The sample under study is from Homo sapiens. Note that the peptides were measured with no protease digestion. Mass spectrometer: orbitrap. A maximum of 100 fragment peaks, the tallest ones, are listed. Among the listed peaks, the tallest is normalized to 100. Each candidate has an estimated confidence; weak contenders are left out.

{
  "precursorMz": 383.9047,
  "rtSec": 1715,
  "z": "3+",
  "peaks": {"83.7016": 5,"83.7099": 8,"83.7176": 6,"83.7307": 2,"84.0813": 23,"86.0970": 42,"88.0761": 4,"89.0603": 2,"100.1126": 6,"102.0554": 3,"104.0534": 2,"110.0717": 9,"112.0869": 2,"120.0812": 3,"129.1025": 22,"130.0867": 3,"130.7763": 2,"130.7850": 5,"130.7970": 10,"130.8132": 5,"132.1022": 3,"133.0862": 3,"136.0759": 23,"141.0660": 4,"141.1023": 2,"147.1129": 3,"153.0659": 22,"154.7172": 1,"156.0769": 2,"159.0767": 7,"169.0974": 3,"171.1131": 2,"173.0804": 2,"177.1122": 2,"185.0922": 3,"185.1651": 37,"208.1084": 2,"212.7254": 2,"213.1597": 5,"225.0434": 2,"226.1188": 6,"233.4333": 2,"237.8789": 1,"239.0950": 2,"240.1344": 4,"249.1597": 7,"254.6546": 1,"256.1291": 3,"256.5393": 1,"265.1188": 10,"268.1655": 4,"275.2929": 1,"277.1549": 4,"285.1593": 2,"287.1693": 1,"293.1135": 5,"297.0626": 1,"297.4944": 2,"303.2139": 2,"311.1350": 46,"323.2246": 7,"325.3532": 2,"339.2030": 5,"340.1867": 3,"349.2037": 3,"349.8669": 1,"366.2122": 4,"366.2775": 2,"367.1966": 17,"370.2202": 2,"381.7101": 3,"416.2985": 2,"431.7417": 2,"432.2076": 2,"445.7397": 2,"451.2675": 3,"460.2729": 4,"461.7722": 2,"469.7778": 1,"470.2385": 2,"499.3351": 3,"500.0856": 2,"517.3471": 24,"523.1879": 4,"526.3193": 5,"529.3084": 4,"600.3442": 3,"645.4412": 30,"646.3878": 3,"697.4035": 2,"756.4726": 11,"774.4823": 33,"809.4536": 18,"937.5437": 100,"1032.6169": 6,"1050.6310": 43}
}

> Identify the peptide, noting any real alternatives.
VIYEKTIRK
Match probability: 0.99
Alternatives: nothing close

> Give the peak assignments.
y(1) 147.11
y(2) 303.21
y(3) 416.30
y(4) 517.35
y(5) 645.44
y(5)^2 323.22
y(6) 774.48
y(7) 937.54
y(8) 1050.63
b(2) 213.16
y(1)-H2O 129.10
y(1)-NH3 130.09
y(4)-H2O 499.34
y(6)-H2O 756.47
y(7)-H2O^2 460.27
y(8)-H2O 1032.62
a(2) 185.17
internal IY-CO 249.16
internal YE-CO 265.12
internal IY 277.15
internal YE 293.11
imm(K-NH3) 84.08
imm(L/I) 86.10
imm(E) 102.06
imm(R-NH3) 112.09
imm(Y) 136.08

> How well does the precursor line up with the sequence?
Taking 383.9045 as the calculated m/z, the error equals +0.5 ppm.

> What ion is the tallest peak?
m/z 937.5437: y(7), the last 7 residues (YEKTIRK), charge 1+.

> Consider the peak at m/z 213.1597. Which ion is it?
Ion: b(2). m/z: 213.1597. Corresponds to the first 2 residues (VI), charge 1+.

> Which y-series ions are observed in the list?
y1, y2, y3, y4, y5, y6, y7 and y8.